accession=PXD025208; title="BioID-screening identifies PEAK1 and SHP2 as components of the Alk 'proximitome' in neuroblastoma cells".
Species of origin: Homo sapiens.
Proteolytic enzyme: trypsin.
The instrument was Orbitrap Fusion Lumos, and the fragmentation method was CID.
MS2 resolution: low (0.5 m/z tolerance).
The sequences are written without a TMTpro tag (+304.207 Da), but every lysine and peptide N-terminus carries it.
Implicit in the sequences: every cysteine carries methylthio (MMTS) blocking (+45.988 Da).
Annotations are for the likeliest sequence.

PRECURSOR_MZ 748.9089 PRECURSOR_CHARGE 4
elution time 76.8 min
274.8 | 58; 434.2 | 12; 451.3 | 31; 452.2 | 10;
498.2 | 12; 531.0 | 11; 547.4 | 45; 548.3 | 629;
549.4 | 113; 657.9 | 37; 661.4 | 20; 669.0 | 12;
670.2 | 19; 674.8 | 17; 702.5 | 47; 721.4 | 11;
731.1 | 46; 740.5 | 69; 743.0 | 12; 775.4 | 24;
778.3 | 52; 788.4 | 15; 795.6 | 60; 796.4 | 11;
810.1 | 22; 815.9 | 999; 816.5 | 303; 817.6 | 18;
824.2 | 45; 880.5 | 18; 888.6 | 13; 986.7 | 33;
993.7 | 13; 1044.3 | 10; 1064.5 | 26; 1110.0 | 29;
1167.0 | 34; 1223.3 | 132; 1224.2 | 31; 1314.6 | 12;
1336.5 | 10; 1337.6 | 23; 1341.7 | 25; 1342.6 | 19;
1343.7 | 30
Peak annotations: 451.3 -> y1 +K, 548.3 -> y2 +P, 274.8 -> y2 2+, 661.4 -> y3 +L, 775.4 -> y4 +N, 731.1 -> b8 2+, 986.7 -> b13 2+, 1110.0 -> b15 2+ +DM, 1167.0 -> b16 2+ +N, 1223.3 -> b17 2+ +L, 815.9 -> b17 3+ or b10-NH3 2+, 549.4 -> y2 M+1
Peptide: FSMPGFKGEGPEVDMNLPK, 99%
PTMs: only the fixed ones; Monoisotopic mass: 2991.6020 Da; Backbone bonds with an ion: 6 of 18; Protein match: Neuroblast differentiation-associated protein AHNAK (AHNAK, Q09666); Position in protein: 1518-1536; Residues whose order the peaks leave open: F1-G8, E9-V13, D14-M15